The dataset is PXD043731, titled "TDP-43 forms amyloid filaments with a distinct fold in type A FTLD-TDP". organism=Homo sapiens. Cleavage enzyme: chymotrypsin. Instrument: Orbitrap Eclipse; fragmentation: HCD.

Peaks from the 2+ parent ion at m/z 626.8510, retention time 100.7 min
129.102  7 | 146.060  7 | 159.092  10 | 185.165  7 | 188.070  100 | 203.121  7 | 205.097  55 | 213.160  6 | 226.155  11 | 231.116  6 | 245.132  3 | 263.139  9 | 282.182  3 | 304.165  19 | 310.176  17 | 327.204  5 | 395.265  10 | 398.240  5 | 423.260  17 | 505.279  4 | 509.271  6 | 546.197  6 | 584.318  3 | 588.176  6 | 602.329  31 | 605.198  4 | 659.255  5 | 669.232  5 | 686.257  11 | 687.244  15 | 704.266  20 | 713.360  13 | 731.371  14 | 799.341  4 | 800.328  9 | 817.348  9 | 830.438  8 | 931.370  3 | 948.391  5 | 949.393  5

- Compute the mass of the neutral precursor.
  Result 1251.687 Da; calc: (m/z − 1.00728) × 2.

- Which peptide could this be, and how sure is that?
  1. (-17.03)-QVVLVEPKTAW (prob. 99%)

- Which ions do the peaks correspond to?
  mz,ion
159.092,immonium W
205.097,y1
282.182,a3
310.176,b3
327.204,int. PKT
395.265,a4
398.240,int. PKTA
423.260,b4
505.279,y4
584.318,y5-H2O
602.329,y5
713.360,y6-H2O
731.371,y6
830.438,y7
Probable co-eluting peptide: SAGC(+57.02)DNVIMVW, charge 2, m/z 626.28; its peaks: y2 304.165, b6 605.198, b7 704.266, b8 817.348, b9 948.391